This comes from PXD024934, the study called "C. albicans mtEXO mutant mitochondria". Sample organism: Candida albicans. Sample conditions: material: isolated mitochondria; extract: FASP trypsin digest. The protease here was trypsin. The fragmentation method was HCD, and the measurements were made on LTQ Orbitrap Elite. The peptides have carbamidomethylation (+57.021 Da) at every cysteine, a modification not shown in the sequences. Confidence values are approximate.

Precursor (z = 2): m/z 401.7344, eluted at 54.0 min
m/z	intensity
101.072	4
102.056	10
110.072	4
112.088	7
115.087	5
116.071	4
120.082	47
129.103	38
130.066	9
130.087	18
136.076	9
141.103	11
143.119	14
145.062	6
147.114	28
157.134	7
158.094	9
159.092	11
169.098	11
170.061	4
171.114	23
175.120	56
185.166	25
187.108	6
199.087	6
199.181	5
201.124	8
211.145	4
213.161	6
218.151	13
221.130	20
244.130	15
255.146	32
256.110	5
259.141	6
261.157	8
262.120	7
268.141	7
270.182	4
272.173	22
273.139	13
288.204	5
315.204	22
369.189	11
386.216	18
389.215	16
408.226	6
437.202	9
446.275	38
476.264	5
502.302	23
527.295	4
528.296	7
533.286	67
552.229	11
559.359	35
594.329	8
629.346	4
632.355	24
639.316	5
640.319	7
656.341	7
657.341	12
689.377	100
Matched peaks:
  112.088 immonium R-17
  120.082 immonium F
  143.119 a2
  158.094 y1-17
  171.114 b2
  175.120 y1
  255.146 y2-17
  262.120 FN internal
  270.182 b3
  272.173 y2
  369.189 y3-17
  386.216 y3
  533.286 y4
  632.355 y5
  689.377 y6
Call: LGVFNPR (0.99)
Mods: none
Precursor mass error: +5.6 ppm
Cleavages seen: 6 of 6
Protein match: Malate dehydrogenase (MDH1-3, Q5A5S6)
Residues: 140-146
Taxon: Candida albicans
Observed mass: 801.454 Da
Stretches of unproven order: none